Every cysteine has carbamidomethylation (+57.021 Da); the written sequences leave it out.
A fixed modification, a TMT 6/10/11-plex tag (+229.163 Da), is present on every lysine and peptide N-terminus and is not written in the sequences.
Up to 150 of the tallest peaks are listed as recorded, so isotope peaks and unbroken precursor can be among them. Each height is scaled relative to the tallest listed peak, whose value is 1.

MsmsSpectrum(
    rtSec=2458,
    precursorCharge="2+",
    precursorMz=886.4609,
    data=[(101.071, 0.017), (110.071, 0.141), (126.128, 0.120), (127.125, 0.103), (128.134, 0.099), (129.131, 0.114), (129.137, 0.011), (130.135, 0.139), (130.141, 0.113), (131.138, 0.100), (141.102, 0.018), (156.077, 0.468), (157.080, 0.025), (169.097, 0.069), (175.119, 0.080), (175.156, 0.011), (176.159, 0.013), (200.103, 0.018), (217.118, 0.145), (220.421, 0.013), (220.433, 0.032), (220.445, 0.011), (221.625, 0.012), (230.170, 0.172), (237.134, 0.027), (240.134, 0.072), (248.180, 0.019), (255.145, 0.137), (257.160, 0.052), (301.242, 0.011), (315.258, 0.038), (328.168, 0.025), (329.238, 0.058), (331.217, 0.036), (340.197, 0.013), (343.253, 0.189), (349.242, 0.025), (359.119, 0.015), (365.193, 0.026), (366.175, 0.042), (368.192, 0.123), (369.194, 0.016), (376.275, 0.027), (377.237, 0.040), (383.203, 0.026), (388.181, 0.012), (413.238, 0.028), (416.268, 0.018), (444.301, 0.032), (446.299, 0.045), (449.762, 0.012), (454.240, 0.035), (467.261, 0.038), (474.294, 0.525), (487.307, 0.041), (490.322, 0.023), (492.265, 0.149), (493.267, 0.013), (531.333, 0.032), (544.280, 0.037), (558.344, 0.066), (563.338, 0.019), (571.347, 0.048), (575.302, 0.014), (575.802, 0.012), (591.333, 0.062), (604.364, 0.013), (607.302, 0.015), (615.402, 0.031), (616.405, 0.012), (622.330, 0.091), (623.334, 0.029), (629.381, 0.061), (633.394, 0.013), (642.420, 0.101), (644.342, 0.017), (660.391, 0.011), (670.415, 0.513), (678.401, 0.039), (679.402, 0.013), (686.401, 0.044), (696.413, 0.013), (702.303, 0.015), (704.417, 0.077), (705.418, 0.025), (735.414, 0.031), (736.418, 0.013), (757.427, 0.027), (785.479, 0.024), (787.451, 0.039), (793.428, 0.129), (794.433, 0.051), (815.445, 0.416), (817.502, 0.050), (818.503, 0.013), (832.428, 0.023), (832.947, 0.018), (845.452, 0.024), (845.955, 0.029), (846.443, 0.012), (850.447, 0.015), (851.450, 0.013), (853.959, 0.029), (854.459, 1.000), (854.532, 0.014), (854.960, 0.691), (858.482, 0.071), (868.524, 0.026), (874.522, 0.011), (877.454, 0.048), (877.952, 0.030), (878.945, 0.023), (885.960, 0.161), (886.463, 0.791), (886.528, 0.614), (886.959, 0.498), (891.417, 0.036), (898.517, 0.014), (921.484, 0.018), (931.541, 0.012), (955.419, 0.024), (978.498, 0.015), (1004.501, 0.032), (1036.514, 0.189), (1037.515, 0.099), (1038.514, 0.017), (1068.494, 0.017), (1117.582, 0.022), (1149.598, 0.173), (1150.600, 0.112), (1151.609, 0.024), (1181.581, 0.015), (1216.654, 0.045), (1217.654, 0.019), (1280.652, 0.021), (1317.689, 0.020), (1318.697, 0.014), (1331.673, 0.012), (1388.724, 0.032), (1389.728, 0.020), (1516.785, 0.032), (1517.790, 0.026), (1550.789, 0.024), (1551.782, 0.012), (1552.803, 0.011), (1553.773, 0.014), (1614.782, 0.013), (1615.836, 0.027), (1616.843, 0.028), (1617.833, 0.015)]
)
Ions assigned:
y1: 175.12
y5: 607.30
y9: 955.42
y10: 1068.49
y11: 1181.58
y12: 1280.65
b1: 377.24
b2: 492.27
b3: 591.33
b4: 704.42
b5: 817.50
b6: 874.52
b7: 931.54
y3-NH3: 388.18
y9-CH4SO: 891.42
y10-CH4SO: 1004.50
y11-CH4SO: 1117.58
y12-CH4SO: 1216.65
y13-CH4SO: 1331.67
b4-H2O: 686.40
a1: 349.24
a3: 563.34
p-CH4SO(2+): 854.46
p-H2O(2+): 877.45
intact tag: 230.17
tag reporter: 126.13
tag reporter: 127.13
tag reporter: 128.13
tag reporter: 129.13
tag reporter: 129.14
tag reporter: 130.14
tag reporter: 130.14
tag reporter: 131.14
b2 isotope: 493.27
b4 isotope: 705.42
b5 isotope: 818.50
p-CH4SO(2+) isotope: 854.96
p-H2O(2+) isotope: 877.95
y12-CH4SO isotope: 1217.65
Peptide candidates:
- FDVIIGGM(ox)STTTER (prob. 0.90)
Modified residues: oxidation on M8
Chemical formula: C73[13C]4H127N18[15N]O26S
Monoisotopic mass: 1770.9025 Da
Error: +2.7 ppm
Share of listed intensity explained: 31%
Protein match: Amino acid ABC transporter substrate-binding protein (DQK91_17565, A0A6P1ZCS0)
Species: Oceanidesulfovibrio marinus
Neutral mass: 1770.907 Da
Residues whose order the peaks leave open: M8-S9, T10-E13

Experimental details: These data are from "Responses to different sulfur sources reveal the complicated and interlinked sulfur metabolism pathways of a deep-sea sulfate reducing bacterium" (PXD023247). Species: Oceanidesulfovibrio marinus. Experimental condition: run type: fraction series; strain: CS1; material: cells. Cleavage enzyme: trypsin. MS instrument: Q Exactive Plus | fragmentation: HCD.